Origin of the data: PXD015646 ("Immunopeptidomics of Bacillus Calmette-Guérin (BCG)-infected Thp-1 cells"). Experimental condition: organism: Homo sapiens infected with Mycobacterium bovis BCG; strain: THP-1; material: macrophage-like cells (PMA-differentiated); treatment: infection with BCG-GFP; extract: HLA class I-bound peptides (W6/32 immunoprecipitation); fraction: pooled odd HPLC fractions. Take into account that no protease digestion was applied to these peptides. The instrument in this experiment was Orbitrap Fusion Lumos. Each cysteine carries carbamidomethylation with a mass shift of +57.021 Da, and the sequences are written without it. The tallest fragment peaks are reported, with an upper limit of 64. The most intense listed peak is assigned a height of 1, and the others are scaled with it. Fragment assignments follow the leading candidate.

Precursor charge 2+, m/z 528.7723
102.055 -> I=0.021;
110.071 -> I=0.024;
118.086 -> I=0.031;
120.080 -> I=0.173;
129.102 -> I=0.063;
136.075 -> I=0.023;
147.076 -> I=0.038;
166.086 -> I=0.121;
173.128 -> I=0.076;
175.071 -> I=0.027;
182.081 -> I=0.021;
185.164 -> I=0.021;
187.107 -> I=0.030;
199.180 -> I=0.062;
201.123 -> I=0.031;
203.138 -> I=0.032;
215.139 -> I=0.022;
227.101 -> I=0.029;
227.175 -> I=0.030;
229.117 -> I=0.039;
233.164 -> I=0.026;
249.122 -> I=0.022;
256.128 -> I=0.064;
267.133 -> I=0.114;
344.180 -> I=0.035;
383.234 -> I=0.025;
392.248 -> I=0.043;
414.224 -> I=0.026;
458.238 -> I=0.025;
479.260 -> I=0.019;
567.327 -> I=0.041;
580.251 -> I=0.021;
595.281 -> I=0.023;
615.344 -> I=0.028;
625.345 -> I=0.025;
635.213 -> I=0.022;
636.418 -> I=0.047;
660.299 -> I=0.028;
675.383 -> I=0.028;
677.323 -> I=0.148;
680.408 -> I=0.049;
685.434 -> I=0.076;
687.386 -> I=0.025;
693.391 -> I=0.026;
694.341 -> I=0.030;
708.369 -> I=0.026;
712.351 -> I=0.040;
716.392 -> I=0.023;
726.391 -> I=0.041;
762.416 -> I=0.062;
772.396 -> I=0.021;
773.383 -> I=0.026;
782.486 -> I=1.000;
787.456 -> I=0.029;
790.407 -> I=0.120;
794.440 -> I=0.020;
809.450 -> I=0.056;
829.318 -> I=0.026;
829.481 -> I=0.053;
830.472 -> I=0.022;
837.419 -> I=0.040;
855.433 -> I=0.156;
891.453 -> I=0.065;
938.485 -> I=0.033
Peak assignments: {"120.08": "imm(F)", "166.09": "y1", "249.12": "y2-H2O", "267.13": "y2", "660.30": "b6-NH3", "677.32": "b6", "762.42": "a7", "772.40": "b7-H2O", "773.38": "b7-NH3", "790.41": "b7", "794.44": "y7", "891.45": "b8"}
Ranking:
1. FDKTANITF (0.98)
PTMs: none | Formula: C49H73N11O15 | Calculated mass: 1055.5288 Da | Share of listed intensity explained: 24% | Bond coverage: 4 of 8 | From protein: Serine/threonine-protein phosphatase 6 regulatory subunit 1 (PPP6R1, Q9UPN7) | Residues: 587-595 | Neutral mass: 1055.530 Da | Residues the ladder does not order: F1-D2, K3-N6